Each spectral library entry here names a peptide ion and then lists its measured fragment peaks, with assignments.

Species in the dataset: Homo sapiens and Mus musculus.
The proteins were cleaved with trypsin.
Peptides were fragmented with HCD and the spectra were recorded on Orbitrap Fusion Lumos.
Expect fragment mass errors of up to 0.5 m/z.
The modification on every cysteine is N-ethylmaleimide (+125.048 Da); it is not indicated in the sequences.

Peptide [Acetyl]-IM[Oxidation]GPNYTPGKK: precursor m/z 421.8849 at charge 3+
120.1 74; 121.2 19; 128.2 60 (a1+); 129.2 73 (y1-H2O+); 130.2 23; 136.1 100 (immonium Y); 143.1 19; 147.1 32 (y1+); 155.1 14; 165.1 19
169.1 15; 171.2 17; 175.2 32; 180.1 24; 183.2 21; 186.1 24; 191.2 14; 193.1 18; 201.1 49; 204.2 14
215.2 32 (y4++); 233.2 43; 234.1 25; 250.2 28; 258.1 17; 263.7 15; 270.1 13; 272.2 15; 275.3 16 (y2+); 283.2 24
285.1 31 (b2-H2O+); 286.3 13; 290.3 25; 298.2 12; 301.3 16; 303.1 26 (b2+); 332.2 22 (y3+); 360.1 17 (b3+); 390.3 19; 402.2 13
412.3 13 (y4-NH3+); 429.3 88 (y4+); 430.3 26 (y4+ M+1); 452.3 12; 453.4 21; 454.4 16; 459.2 14; 462.7 13; 476.3 13; 499.3 29
500.3 17; 508.3 14; 526.3 12; 530.4 16 (y5+); 563.2 13; 564.3 15; 571.3 22 (b5+); 574.3 17; 580.3 22; 581.3 47
582.3 14; 673.5 20; 694.4 22; 796.3 12
Conf.: high